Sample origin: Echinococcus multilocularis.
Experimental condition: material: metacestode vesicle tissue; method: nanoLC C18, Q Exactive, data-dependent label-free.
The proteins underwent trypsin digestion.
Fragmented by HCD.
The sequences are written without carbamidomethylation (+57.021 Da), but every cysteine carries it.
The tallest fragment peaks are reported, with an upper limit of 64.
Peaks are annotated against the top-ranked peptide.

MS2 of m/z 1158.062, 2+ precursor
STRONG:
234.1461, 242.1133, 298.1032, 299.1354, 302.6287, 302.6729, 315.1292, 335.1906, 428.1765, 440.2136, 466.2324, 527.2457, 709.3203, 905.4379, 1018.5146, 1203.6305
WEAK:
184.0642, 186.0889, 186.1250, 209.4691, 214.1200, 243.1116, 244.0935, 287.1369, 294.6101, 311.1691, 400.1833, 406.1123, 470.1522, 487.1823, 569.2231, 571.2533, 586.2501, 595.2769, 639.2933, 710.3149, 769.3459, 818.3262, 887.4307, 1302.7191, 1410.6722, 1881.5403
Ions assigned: 234.15 [y2 +SK], 335.19 [y3 +T], 466.23 [y4 +M], 595.28 [y5 +E], 709.32 [y6 +N], 905.44 [y8 +PV], 1018.51 [y9 +I], 1203.63 [y11 +GK], 1302.72 [y12 +V], 242.11 [b2 +[+42.0106]-AQ], 299.14 [b3 +G], 428.18 [b4 +E], 527.25 [b5 +V], 769.35 [b7 +NQ], 1410.67 [b13], 887.43 [y8-H2O], 214.12 [a2], 400.18 [a4], 186.09 [internal QG], 186.13 [internal GK], 244.09 [internal QD], 311.17 [internal PVN], 315.13 [internal QGE], 440.21 [internal PVNE], 571.25 [internal PVNEM]
ID: [+42.0106]-AQGEVNQDEVGKIPVNEMTSK
Certainty: high
Elemental formula: C96H159N27O37S | Monoisotopic mass: 2314.1111 Da | Intensity explained: 79% | Bonds covered: 14 of 20 | Species: Echinococcus multilocularis | Residues whose order the peaks leave open: A1-Q2, N6-Q7, D8-E9, G11-K12, P14-V15, S20-K21